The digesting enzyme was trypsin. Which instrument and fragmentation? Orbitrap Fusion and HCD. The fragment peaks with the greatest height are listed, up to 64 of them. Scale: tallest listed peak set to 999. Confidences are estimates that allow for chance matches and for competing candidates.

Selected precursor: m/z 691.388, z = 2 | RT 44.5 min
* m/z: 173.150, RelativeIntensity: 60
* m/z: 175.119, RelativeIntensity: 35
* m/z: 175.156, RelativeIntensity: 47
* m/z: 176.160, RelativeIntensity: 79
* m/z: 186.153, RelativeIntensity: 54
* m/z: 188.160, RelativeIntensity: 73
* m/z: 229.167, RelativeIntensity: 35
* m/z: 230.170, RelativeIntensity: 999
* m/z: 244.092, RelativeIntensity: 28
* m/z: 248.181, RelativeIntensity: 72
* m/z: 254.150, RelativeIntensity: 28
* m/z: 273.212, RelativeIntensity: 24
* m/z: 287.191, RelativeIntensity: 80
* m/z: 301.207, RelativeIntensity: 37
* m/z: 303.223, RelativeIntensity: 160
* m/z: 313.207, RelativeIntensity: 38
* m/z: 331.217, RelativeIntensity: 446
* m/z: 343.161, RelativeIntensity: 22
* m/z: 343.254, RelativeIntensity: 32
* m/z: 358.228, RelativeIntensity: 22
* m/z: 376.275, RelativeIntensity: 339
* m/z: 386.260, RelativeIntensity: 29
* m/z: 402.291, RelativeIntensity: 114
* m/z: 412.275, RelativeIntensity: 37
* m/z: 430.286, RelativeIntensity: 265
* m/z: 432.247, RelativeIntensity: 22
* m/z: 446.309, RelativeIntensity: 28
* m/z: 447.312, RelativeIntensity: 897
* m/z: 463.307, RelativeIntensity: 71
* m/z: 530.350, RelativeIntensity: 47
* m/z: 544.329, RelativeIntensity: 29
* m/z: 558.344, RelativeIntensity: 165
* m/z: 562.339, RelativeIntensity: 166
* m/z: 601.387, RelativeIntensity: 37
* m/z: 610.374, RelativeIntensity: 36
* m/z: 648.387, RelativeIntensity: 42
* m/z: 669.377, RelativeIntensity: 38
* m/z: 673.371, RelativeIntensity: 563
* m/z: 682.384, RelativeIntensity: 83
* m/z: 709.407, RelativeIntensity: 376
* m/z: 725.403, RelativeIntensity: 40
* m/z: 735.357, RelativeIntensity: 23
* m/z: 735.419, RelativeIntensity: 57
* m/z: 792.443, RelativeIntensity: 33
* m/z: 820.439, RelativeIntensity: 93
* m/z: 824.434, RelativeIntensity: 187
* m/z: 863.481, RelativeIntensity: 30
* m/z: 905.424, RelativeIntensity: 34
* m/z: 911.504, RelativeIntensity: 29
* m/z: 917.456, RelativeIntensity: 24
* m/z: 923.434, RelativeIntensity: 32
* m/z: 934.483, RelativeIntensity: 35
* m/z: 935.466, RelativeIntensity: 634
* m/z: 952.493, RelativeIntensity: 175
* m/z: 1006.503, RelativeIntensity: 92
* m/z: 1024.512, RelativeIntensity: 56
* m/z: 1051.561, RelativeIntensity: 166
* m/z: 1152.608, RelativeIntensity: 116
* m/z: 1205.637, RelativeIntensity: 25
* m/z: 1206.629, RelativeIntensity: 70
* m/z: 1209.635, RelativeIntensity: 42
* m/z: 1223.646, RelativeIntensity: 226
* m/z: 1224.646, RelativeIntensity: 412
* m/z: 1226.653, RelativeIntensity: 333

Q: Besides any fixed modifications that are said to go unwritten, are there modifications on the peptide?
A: Yes, it carries a TMT 6/10/11-plex tag on the N-terminus and a TMT 6/10/11-plex tag on K8.

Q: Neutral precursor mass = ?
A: Using (m/z − 1.00728) × 2, the mass is 1380.761 Da.

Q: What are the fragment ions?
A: 376.275 [y1] | 447.312 [y2] | 562.339 [y3] | 709.407 [y4] | 824.434 [y5] | 952.493 [y6] | 1051.561 [y7] | 331.217 [b1] | 430.286 [b2] | 558.344 [b3] | 673.371 [b4] | 820.439 [b5] | 935.466 [b6] | 1006.503 [b7] | 544.329 [y3-H2O] | 934.483 [y6-H2O] | 412.275 [b2-H2O] | 917.456 [b6-H2O] | 303.223 [a1] | 402.291 [a2] | 530.350 [a3] | 792.443 [a5] | 682.384 [precursor-H2O 2+] | 244.092 [int(QD)] | 343.161 [int(VQD)] | 230.170 [tag ion]

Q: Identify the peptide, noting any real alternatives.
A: (tmt)-TVQDFDAK(tmt)
Estimated probability: 99%
Lower-ranked matches: none in contention

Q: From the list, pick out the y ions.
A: y1, y2, y3, y4, y5, y6 and y7.

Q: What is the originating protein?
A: MIP29328p (Dmel\CG42554, E1JHX0), residues 120 to 127.

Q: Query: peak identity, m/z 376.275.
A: Ion: y1. m/z: 376.275. Corresponds to the last residue (K), charge 1+.